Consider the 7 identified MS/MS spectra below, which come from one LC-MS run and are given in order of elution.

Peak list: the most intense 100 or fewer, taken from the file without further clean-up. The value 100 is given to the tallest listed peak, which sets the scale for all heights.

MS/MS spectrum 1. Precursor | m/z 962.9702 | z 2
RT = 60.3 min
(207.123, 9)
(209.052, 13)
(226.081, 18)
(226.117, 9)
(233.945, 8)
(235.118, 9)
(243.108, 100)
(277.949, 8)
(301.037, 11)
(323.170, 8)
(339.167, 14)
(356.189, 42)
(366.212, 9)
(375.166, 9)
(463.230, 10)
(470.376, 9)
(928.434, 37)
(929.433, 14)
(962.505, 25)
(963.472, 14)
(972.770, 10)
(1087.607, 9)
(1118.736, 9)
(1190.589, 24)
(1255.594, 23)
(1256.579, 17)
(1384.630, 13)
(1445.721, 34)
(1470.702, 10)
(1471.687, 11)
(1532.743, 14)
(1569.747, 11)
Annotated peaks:
ion	m/z
int PH-CO	207.123
b2-NH3	226.081
int GAP	226.117
int PH	235.118
b2	243.108
b3-NH3	339.167
b3	356.189
y7	928.434
y7 M+1	929.433
y10	1255.594
y13	1470.702
y14	1569.747
Top hit: NQIVSGAPVMPHETWMK (0.90)
Theoretical neutral mass: 1923.9335 Da

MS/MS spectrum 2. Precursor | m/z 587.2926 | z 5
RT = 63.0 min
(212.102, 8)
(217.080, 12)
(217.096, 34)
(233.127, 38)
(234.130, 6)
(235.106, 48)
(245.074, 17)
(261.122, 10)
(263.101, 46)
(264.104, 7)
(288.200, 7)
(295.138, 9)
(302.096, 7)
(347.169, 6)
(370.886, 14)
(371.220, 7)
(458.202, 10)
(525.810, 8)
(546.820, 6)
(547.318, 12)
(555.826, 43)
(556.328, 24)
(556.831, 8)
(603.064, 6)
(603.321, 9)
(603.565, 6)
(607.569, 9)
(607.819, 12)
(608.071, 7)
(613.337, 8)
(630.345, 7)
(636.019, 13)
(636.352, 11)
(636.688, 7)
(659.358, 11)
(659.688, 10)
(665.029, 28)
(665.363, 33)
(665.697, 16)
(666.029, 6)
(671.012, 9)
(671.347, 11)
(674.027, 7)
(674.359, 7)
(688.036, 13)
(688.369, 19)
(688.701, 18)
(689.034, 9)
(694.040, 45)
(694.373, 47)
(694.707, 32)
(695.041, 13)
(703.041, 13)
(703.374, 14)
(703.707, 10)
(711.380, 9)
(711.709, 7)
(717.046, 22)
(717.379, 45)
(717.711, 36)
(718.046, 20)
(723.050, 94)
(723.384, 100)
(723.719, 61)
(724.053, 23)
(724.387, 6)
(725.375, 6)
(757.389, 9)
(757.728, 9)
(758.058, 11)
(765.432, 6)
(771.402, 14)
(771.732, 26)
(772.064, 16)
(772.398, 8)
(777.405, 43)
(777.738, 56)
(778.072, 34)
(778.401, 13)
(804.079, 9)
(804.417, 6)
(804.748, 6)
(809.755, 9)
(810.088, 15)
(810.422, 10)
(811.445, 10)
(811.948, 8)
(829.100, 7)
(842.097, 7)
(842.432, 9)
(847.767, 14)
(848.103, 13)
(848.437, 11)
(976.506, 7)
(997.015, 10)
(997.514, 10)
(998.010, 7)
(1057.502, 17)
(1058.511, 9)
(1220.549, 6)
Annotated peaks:
ion	m/z
int GGP	212.102
int DE-CO	217.080
int PY-CO	233.127
int PY-CO M+1	234.130
a2	235.106
int DE	245.074
int PY	261.122
b2	263.101
b2 M+1	264.104
int DEG	302.096
y9^3+	370.886
y9^3+ M+1	371.220
y9-H2O^2+	546.820
y9-NH3^2+	547.318
y9^2+	555.826
y9^2+ M+1	556.328
y9^2+ M+2	556.831
y10^2+	613.337
y16^3+	636.019
y16^3+ M+1	636.352
y16^3+ M+2	636.688
y17^3+	665.029
y17^3+ M+1	665.363
y17^3+ M+2	665.697
y17^3+ M+3	666.029
y18^3+	694.040
y18^3+ M+1	694.373
y18^3+ M+2	694.707
y18^3+ M+3	695.041
y19^3+	723.050
y19^3+ M+1	723.384
y19^3+ M+2	723.719
y19^3+ M+3	724.053
y20^3+	777.405
y20^3+ M+1	777.738
y20^3+ M+2	778.072
y20^3+ M+3	778.401
y21^3+	809.755
y21^3+ M+1	810.088
y21^3+ M+2	810.422
y13^2+	811.445
y13^2+ M+1	811.948
y23^3+	847.767
y23^3+ M+1	848.103
y23^3+ M+2	848.437
Top hit: FDEGGPYSSSGARPWIDAVNREPIRR (0.90)
Theoretical neutral mass: 2931.4376 Da

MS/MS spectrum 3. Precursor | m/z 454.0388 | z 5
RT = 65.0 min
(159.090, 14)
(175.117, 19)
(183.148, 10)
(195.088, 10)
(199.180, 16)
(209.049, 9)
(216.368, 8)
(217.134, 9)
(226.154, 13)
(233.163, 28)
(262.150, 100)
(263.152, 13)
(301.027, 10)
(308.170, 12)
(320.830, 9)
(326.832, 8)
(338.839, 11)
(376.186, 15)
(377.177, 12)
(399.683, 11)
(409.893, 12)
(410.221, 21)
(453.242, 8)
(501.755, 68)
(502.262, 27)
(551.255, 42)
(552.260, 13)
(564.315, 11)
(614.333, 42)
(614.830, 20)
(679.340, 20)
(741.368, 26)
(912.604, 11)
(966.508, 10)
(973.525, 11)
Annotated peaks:
ion	m/z
y1	175.117
b2	195.088
int PK	226.154
y2	262.150
y2 M+1	263.152
b3	308.170
int DLF	376.186
y3	377.177
y11^3+	409.893
y9^2+	501.755
b5	551.255
b5 M+1	552.260
y11^2+	614.333
y11^2+ M+1	614.830
y7-NH3	741.368
Top hit: HGIQDLFIDPKPFAGRPDSR (0.90)
Theoretical neutral mass: 2265.1654 Da

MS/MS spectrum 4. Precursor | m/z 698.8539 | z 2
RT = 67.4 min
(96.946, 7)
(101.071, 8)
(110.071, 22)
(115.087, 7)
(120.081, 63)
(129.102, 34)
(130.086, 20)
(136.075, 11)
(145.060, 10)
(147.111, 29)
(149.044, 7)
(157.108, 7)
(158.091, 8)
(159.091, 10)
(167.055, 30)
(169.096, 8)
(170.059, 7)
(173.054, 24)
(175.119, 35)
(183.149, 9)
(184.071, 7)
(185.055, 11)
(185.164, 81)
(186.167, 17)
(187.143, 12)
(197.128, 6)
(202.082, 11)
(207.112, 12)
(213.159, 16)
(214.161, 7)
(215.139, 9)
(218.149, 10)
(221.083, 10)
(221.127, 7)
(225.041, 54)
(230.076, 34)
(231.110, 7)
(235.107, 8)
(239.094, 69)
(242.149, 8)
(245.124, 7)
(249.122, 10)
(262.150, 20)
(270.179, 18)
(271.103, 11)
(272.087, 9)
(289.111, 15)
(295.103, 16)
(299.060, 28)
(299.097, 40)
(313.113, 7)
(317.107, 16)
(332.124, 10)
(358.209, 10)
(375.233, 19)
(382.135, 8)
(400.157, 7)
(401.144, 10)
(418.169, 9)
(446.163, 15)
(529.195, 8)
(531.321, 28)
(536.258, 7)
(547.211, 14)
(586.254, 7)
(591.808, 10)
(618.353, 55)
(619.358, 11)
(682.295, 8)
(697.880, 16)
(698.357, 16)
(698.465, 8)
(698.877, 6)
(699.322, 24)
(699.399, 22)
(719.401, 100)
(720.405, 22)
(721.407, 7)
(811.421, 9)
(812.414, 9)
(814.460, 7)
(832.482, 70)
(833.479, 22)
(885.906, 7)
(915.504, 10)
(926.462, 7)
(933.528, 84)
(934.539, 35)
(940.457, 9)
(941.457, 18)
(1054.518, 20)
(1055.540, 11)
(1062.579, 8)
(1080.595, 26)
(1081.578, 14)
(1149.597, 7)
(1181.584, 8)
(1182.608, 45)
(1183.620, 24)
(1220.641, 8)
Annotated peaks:
ion	m/z
immonium F	120.081
a2	145.060
y1-H2O	157.108
y1-NH3	158.091
b2	173.054
y1	175.119
int VL-CO	185.164
int VL-CO M+1	186.167
int TL-CO	187.143
int TL-H2O	197.128
a3	202.082
int SF-CO	207.112
int VL	213.159
int TL	215.139
int FT-CO	221.127
b3	230.076
int FT-H2O	231.110
int SF	235.107
y2-NH3	245.124
int FT	249.122
y2	262.150
int GVL	270.179
a4	289.111
b4-H2O	299.097
b4	317.107
y3-NH3	358.209
y3	375.233
b5-H2O	446.163
y5	531.321
b6-H2O	547.211
y6	618.353
y6 M+1	619.358
y7	719.401
y7 M+1	720.405
y7 M+2	721.407
y8	832.482
y8 M+1	833.479
y9	933.528
y9 M+1	934.539
y10-H2O	1062.579
y10	1080.595
Top hit: DGGSFTLTSGVLSR (0.99)
Theoretical neutral mass: 1395.6994 Da

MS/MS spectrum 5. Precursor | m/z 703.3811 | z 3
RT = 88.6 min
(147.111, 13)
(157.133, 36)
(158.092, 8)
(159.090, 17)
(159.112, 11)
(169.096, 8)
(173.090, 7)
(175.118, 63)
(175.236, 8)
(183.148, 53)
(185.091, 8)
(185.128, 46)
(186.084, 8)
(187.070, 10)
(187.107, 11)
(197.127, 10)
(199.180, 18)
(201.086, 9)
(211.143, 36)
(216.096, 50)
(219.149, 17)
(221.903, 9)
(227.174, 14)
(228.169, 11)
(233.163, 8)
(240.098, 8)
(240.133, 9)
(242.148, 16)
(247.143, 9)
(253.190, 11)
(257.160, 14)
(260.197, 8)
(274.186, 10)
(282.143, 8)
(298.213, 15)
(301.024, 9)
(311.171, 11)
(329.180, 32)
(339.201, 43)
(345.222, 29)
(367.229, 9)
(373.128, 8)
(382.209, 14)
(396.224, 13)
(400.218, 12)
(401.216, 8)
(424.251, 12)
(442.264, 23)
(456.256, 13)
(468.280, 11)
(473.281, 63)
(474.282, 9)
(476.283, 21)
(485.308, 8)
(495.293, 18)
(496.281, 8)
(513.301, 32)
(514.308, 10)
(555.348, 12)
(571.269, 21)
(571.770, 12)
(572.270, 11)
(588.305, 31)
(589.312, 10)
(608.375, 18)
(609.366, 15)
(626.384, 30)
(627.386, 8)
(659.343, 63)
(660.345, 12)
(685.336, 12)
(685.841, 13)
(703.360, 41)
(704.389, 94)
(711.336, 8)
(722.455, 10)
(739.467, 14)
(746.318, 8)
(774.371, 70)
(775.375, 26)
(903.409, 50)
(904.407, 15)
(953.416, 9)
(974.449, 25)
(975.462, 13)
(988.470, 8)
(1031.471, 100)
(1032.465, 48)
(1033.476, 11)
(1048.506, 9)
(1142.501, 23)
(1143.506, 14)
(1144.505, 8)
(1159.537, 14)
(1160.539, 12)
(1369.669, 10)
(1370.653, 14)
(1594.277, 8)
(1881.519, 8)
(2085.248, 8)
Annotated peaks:
ion	m/z
a2	157.133
y1-NH3	158.092
int AE-CO	173.090
y1	175.118
int LP-CO	183.148
b2	185.128
int QG	186.084
int DA	187.070
int IL-CO	199.180
int AE	201.086
int LP	211.143
int SQ	216.096
int IL	227.174
int QI	242.148
y2-NH3	257.160
y2	274.186
int LSQ-H2O	311.171
int LSQ	329.180
int PLQ	339.201
y3	345.222
b4-H2O	382.209
int PLQG	396.224
b4	400.218
int LSQI	442.264
y4-NH3	456.256
y4	473.281
y4 M+1	474.282
a5	485.308
b5-H2O	495.293
b5	513.301
b5 M+1	514.308
y5	588.305
y5 M+1	589.312
b6-H2O	608.375
b6	626.384
b6 M+1	627.386
y6	659.343
y6 M+1	660.345
y13^2+	685.336
y13^2+ M+1	685.841
b7	739.467
y7	774.371
y7 M+1	775.375
y8	903.409
y8 M+1	904.407
y9	974.449
y10	1031.471
y10 M+1	1032.465
y10 M+2	1033.476
y11-NH3	1142.501
y11-NH3 M+1	1143.506
y11-NH3 M+2	1144.505
y11	1159.537
y11 M+1	1160.539
y13	1369.669
Top hit: ALSQILLPLQGAEDADQAVR (0.99)
Theoretical neutral mass: 2107.1273 Da

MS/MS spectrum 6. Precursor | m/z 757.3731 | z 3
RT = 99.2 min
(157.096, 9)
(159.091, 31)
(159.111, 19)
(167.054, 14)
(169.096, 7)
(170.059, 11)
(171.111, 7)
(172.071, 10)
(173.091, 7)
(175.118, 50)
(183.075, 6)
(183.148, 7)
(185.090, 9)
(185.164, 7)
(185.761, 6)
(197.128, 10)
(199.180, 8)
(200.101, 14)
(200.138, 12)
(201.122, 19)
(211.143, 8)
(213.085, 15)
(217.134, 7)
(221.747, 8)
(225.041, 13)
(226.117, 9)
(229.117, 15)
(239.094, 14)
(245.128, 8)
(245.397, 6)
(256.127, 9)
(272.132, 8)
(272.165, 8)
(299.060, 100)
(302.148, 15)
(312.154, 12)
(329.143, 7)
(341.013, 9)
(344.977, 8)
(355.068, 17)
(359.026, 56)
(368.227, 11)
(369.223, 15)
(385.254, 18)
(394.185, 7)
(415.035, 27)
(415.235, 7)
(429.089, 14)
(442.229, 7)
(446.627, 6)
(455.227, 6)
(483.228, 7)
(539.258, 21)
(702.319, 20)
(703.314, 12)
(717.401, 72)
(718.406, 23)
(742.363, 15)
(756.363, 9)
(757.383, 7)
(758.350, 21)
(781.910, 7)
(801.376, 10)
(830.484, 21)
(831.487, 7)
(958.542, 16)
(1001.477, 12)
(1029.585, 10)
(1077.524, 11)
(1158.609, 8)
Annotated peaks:
ion	m/z
immonium W	159.091
b2	172.071
y1	175.118
int PDV	312.154
int EAQ	329.143
y3-NH3	368.227
y3	385.254
int EAQL	442.229
y6	717.401
y6 M+1	718.406
y7	830.484
y7 M+1	831.487
y8	958.542
y9	1029.585
Top hit: GNPDVSQEWVEAQLGQFPLR (0.90)
Theoretical neutral mass: 2269.1127 Da

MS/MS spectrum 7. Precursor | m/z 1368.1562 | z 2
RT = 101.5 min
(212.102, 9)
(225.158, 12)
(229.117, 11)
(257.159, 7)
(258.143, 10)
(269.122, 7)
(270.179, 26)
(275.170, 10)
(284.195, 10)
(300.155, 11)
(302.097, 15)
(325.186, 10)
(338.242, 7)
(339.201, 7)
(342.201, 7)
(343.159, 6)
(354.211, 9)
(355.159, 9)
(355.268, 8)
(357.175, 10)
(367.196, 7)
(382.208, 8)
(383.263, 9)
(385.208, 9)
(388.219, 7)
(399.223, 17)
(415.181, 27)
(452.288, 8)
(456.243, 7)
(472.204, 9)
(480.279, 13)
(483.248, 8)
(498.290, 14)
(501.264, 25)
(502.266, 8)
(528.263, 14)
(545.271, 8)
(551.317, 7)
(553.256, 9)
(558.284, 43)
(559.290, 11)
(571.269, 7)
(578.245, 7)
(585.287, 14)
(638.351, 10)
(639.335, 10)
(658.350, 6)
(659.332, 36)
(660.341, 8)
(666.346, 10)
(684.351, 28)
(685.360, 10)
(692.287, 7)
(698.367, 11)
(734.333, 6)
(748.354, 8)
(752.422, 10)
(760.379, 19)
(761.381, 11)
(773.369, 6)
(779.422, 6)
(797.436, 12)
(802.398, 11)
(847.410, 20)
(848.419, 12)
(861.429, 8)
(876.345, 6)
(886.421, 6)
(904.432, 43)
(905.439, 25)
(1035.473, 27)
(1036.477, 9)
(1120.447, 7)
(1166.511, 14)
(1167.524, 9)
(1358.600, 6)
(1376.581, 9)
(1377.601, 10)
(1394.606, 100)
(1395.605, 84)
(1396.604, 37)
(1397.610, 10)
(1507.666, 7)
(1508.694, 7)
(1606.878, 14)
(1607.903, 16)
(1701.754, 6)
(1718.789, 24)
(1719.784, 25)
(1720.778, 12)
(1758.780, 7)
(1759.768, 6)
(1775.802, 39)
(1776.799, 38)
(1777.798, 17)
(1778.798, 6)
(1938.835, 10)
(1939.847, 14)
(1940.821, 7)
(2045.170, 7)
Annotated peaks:
ion	m/z
int PN	212.102
int LD	229.117
y2-H2O	257.159
y2-NH3	258.143
int GPN	269.122
b3	270.179
y2	275.170
int GLL	284.195
int LDA	300.155
int DAD	302.097
int PNI	325.186
int LLD	342.201
int PEQ	355.159
a4	355.268
int TTGP	357.175
int GPNI	382.208
b4	383.263
int GLLD	399.223
int LDAD	415.181
b5-H2O	480.279
y4-H2O	483.248
b5	498.290
y4	501.264
y4 M+1	502.266
b6-H2O	551.317
y5	558.284
y5 M+1	559.290
y6	659.332
y6 M+1	660.341
b7-H2O	666.346
b7	684.351
b7 M+1	685.360
y7	760.379
y7 M+1	761.381
b8-H2O	779.422
b8	797.436
y8	847.410
y8 M+1	848.419
y9-H2O	886.421
y9	904.432
y9 M+1	905.439
y10	1035.473
y10 M+1	1036.477
y11	1166.511
y11 M+1	1167.524
y13-H2O	1376.581
y13	1394.606
y13 M+1	1395.605
y13 M+2	1396.604
y13 M+3	1397.610
y16-NH3	1701.754
y16	1718.789
y16 M+1	1719.784
y16 M+2	1720.778
y17-NH3	1758.780
y17	1775.802
y17 M+1	1776.799
y17 M+2	1777.798
y17 M+3	1778.798
Top hit: VGLLDADLYGPNIPMMMGSTTGPEQK (0.99)
Theoretical neutral mass: 2734.3016 Da

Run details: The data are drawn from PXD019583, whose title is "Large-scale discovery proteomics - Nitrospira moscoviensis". Sample from Nitrospira moscoviensis. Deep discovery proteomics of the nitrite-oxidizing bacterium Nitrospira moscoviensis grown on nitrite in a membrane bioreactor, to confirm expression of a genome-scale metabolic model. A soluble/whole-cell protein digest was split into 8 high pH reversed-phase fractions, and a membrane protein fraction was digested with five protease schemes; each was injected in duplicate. Sample details: run type: fraction series; strain: M-1; genome: NZ_CP011801.1; material: cells; medium: NOB mineral salts medium with nitrite; setting: membrane bioreactor, steady state; extract: soluble protein fraction, high pH reversed-phase fractionated; fraction: high pH fraction 6. Proteolysis: trypsin. Instrument used: Q Exactive.